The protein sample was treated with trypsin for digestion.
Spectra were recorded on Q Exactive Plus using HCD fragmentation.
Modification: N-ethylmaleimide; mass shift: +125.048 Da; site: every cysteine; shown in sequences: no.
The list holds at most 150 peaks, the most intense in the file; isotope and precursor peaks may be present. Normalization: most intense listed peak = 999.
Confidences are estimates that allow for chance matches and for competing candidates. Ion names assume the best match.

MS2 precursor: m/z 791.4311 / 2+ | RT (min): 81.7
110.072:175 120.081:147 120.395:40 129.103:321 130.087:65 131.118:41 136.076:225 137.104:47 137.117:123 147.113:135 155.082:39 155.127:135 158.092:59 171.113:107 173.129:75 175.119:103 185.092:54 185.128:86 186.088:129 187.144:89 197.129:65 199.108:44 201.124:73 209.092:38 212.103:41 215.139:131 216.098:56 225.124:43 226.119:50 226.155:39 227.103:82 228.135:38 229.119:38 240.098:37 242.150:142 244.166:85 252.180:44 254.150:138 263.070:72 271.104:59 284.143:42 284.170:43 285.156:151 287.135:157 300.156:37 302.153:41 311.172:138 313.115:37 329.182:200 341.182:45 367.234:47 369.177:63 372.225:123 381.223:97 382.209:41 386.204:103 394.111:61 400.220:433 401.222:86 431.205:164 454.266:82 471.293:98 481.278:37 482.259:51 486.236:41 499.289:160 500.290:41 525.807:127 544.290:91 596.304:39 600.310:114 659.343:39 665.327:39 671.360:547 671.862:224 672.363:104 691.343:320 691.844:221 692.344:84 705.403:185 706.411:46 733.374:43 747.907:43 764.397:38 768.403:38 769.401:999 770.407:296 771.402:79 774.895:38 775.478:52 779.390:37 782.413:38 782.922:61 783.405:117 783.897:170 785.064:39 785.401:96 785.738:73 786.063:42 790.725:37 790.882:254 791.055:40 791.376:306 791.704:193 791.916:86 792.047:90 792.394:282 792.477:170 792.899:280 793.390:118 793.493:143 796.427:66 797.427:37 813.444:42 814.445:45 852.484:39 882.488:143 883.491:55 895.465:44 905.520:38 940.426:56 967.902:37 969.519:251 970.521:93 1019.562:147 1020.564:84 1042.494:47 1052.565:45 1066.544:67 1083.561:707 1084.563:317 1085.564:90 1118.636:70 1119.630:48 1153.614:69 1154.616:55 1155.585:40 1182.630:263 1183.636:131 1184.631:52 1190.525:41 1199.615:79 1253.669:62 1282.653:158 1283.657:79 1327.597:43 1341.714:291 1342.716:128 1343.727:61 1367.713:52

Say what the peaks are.
y1 at 155.127, y2 at 284.170, y3 at 431.205, y4 at 544.290, y6 at 769.401, y7 at 882.488, y8 at 969.519, y9 at 1083.561, y10 at 1182.630, y11 at 1253.669, y12 at 1367.713, b2 at 215.139, b3 at 329.182, b4 at 400.220, b5 at 499.289, b8 at 813.444, y1-18 at 137.117, y6-64 at 705.403, y8-64 at 905.520, y9-64 at 1019.562, y9-17 at 1066.544, y10-64 at 1118.636, b2-18 at 197.129, b3-18 at 311.172, b4-18 at 382.209, b5-18 at 481.278, b5-17 at 482.259, b6-17 at 596.304, b8-17 at 796.427, a2 at 187.144, a4 at 372.225, a5 at 471.293, precursor-18^2 at 782.413, internal NAV at 285.156, internal TNA at 287.135, internal TNAV at 386.204, internal PQLM[+15.9949] at 486.236, b4 13C at 401.222, b5 13C at 500.290, y6-64 13C at 706.411, y6 13C at 770.407, b8-17 13C at 797.427, y7 13C at 883.491, y8 13C at 970.521, y9-64 13C at 1020.564, y9 13C at 1084.563, y9 13C2 at 1085.564, y10-64 13C at 1119.630, y10 13C at 1183.636, y10 13C2 at 1184.631

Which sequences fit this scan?
LTNAVNSLPQLM[+15.9949]EK[+8.0142]
Match confidence: fairly confident

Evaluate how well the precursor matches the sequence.
By calculation the m/z is 791.4234, which means an error of +9.7 ppm.